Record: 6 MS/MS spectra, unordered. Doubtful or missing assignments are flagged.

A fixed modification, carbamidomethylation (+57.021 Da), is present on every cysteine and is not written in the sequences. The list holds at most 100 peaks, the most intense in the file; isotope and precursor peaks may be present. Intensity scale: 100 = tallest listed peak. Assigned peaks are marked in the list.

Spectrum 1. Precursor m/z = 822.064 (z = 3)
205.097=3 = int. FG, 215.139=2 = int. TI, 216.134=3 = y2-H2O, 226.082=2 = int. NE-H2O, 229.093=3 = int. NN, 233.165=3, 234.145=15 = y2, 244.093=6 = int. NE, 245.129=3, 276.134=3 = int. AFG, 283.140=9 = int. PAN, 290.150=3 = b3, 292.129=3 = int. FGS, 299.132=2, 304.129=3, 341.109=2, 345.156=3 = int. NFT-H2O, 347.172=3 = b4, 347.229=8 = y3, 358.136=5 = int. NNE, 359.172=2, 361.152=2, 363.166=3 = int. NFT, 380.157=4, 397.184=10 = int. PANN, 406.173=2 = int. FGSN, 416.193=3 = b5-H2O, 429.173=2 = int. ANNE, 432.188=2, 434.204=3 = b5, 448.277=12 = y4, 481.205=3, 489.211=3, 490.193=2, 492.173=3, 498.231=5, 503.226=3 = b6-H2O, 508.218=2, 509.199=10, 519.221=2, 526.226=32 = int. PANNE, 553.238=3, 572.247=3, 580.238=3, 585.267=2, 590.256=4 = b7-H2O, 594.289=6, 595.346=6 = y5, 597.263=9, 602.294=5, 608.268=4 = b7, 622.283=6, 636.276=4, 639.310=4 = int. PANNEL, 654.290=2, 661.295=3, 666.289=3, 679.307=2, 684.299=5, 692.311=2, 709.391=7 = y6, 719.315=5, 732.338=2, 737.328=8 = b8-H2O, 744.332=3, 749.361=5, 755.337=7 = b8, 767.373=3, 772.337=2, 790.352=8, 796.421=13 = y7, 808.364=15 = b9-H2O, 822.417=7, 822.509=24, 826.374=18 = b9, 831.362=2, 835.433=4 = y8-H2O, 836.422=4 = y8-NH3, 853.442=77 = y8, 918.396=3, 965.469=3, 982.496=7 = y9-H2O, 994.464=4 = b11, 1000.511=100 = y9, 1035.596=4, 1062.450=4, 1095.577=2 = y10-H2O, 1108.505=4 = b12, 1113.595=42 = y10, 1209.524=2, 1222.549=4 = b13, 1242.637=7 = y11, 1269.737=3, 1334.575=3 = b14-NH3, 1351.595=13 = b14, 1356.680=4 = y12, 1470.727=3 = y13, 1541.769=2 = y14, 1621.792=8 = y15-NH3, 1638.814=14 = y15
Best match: AAFGSSSFAPANNELFGSNFTISK
Chance of being right: 0.99
Bond coverage: 19 of 23
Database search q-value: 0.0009
Protein: Nucleoporin NUP159 (NUP159, P40477)

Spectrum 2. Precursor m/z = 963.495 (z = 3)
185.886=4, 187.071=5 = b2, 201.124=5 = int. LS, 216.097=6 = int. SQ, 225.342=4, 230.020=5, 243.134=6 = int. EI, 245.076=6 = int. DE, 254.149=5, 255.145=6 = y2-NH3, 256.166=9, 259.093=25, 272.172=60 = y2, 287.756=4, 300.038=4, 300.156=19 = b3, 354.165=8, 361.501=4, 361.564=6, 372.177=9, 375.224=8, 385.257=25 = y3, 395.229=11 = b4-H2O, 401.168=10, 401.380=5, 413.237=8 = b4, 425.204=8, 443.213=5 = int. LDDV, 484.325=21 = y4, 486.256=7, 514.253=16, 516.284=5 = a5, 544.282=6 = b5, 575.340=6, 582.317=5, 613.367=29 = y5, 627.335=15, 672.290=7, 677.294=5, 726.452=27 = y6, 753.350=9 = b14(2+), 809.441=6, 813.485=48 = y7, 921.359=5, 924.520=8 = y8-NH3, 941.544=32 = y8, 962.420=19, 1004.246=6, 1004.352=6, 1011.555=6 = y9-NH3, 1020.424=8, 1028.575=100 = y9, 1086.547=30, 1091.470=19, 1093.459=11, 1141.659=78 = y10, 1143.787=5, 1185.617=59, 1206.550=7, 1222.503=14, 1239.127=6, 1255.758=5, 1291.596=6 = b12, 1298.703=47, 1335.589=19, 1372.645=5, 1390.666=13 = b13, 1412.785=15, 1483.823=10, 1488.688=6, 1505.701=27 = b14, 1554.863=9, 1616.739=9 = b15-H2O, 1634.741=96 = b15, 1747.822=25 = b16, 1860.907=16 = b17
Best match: EGILMAVD(-h2o)HLDDVDEILSQSLEVIPR
Chance of being right: 0.25
Other candidates: EGILMAVDHLD(-h2o)DVDEILSQSLEVIPR 0.25; EGILMAVDHLDD(-h2o)VDEILSQSLEVIPR 0.25; EGILMAVDHLDDVD(-h2o)EILSQSLEVIPR 0.05
Protein: Acetyl-CoA carboxylase (ACC1, Q00955)

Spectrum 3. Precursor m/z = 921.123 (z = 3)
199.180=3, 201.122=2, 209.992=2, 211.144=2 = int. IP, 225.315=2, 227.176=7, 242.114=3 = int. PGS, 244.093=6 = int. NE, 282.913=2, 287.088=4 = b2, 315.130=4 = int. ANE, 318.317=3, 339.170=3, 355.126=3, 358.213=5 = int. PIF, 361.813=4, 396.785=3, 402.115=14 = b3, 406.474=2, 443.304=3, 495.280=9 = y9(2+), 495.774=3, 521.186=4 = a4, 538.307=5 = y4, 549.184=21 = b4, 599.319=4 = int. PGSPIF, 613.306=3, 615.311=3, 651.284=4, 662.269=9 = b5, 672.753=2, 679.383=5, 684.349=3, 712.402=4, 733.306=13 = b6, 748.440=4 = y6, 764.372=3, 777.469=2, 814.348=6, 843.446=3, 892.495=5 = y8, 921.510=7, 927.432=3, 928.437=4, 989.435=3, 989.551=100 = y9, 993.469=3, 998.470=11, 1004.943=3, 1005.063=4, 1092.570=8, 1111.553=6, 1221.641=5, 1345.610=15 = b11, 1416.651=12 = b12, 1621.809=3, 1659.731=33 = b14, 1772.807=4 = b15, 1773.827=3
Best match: (fo)-EEDFIALYHQAANEIPGSPIFIMK
Chance of being right: 0.90
Bond coverage: 12 of 23
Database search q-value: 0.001
Protein: Acetyl-CoA carboxylase (ACC1, Q00955)

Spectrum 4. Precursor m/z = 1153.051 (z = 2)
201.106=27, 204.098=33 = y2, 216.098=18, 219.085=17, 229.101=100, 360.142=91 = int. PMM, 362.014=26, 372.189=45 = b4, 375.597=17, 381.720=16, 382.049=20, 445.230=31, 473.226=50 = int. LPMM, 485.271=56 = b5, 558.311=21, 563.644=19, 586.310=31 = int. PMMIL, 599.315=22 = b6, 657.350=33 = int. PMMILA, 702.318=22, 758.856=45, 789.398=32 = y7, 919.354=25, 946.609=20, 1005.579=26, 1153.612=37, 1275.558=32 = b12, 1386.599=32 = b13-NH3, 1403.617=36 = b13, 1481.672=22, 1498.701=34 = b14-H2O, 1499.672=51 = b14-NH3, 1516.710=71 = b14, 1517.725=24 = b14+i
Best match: TAQAINDFNNGEQLPMMILAN
Chance of being right: 0.90
Bond coverage: 7 of 20
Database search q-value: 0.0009
Protein: Acetyl-CoA carboxylase (ACC1, Q00955)

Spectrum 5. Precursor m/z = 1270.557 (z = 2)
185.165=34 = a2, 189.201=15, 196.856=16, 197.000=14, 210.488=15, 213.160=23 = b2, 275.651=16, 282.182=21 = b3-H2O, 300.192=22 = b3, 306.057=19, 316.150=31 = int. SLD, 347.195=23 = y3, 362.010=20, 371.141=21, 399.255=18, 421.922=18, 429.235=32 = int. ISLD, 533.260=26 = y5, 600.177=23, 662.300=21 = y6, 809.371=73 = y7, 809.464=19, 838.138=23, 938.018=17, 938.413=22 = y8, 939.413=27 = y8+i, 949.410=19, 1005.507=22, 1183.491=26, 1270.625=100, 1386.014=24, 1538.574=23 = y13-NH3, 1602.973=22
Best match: VISLDLNNNEEDDEEFEDAAEK selected as M+2
Chance of being right: 0.90
Bond coverage: 7 of 21
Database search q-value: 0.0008
Protein: Protein KRI1 (KRI1, P42846)

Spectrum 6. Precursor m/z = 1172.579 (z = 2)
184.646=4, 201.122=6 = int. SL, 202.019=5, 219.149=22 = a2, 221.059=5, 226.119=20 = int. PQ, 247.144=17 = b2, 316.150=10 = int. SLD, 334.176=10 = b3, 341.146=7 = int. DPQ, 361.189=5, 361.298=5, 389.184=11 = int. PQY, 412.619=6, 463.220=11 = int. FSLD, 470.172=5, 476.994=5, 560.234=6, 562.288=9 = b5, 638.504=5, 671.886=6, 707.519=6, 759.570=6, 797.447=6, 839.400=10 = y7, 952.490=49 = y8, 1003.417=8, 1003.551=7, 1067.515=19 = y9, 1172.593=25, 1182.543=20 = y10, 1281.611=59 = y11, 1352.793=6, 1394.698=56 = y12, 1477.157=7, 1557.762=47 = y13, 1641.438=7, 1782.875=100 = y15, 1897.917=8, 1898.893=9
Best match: VFSLDPQYLVDDLRPEFAGY
Chance of being right: 0.99
Bond coverage: 10 of 19
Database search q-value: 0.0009
Protein: Small ribosomal subunit protein RACK1 (ASC1, P38011)

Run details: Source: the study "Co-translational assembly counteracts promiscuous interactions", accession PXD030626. Organism: Saccharomyces cerevisiae. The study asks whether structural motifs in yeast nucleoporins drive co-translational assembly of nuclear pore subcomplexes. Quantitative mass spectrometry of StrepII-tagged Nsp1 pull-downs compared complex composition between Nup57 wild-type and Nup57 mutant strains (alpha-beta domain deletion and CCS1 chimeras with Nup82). Protease: trypsin. These spectra were measured on Orbitrap Fusion Lumos. Note that fragments of known charge are reported as if singly charged.